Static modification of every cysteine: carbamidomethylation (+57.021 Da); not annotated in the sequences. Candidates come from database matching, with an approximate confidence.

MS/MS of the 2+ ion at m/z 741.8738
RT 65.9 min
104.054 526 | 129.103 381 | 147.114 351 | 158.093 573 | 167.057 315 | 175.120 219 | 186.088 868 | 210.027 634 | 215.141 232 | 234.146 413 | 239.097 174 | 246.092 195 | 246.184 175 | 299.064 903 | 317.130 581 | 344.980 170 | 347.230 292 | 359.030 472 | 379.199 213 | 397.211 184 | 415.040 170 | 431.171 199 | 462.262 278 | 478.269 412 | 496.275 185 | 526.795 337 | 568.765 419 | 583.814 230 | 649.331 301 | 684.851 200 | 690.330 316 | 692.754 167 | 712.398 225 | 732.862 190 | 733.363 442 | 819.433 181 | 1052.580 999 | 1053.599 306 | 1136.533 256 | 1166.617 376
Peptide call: NAMNPKDHIDLSK
Confidence: 99%
Modifications: none
Matched intensity: 64%
Precursor neutral mass: 1481.733 Da
Order taken from the database: K6-D7, H8-I9
Labelled peaks:
104.054  imm(M)
129.103  y1-H2O
147.114  y1
158.093  a2
186.088  b2
234.146  y2
246.092  int MN
317.130  b3
347.230  y3
431.171  b4
462.262  y4
478.269  y8++
526.795  y9++
568.765  b10++
583.814  y10++
649.331  y11++
684.851  y12++
712.398  y6
732.862  precursor-H2O++
733.363  precursor-NH3++
1052.580  y9
1136.533  b10
1166.617  y10

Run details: Digestion: trypsin. Data were collected on Q Exactive.